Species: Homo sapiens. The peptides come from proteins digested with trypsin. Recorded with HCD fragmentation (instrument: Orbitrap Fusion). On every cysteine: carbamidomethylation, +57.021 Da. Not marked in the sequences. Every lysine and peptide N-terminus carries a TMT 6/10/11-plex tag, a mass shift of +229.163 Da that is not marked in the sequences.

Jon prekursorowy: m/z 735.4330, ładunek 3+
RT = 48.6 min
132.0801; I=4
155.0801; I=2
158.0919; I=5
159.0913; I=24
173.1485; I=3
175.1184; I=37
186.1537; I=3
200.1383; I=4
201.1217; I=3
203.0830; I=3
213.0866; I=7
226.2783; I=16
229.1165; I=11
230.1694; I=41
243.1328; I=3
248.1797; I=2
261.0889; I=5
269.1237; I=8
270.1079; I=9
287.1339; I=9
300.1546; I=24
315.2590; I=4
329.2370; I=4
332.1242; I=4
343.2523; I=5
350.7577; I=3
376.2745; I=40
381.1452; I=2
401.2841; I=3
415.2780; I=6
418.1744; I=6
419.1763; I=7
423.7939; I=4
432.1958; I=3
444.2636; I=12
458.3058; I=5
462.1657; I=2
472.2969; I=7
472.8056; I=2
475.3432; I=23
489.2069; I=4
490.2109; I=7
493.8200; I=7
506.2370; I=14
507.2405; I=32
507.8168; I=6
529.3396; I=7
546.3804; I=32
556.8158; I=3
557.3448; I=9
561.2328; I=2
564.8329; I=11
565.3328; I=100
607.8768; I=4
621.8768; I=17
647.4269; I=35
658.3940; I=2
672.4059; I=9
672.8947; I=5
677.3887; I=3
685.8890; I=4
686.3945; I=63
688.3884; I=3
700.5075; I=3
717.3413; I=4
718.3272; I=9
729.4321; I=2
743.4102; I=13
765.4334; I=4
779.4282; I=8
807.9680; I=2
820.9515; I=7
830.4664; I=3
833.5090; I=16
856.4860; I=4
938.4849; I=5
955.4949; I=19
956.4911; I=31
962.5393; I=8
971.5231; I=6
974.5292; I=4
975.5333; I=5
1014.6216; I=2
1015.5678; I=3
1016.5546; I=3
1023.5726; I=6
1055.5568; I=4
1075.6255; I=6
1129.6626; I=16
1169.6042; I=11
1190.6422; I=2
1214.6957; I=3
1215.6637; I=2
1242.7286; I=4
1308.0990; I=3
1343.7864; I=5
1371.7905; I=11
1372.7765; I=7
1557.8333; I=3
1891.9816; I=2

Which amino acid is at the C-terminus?
K (lysine).

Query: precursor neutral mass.
(m/z − 1.00728) × 3 = 2203.277 Da.

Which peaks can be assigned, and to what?
immonium W 159.0913, int. DL-CO 201.1217, int. DL 229.1165, intact tag 230.1694, int. LE 243.1328, int. ADL 300.1546, a1 315.2590, b1 343.2523, b2(2+) 350.7577, y1 376.2745, b3(2+) 415.2780, y2-NH3 458.3058, b4(2+) 472.2969, y2 475.3432, b5(2+) 507.8168, y3 546.3804, b6-NH3(2+) 556.8158, b6(2+) 565.3328, b7(2+) 621.8768, y4 647.4269, b8-H2O(2+) 677.3887, b8(2+) 686.3945, b2 700.5075, precursor-H2O(3+) 729.4321, b9(2+) 779.4282, b10-H2O(2+) 820.9515, y5 833.5090, b11-H2O(2+) 856.4860, y6 962.5393, b5 1014.6216, y7 1075.6255, b6 1129.6626, y8 1190.6422, b7 1242.7286, a8 1343.7864, b8 1371.7905, b9 1557.8333

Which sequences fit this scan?
LKENADLEWTAVK
Match confidence: very high, 99%

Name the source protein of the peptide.
Interleukin-1 receptor-associated kinase 1 (IRAK1, P51617), residues 241 to 253.

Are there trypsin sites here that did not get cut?
The missed-cleavage count is 1, with no cut after K2.

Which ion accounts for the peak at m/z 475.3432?
Ion: y2. m/z: 475.3432. Corresponds to the last 2 residues (VK), charge 1+.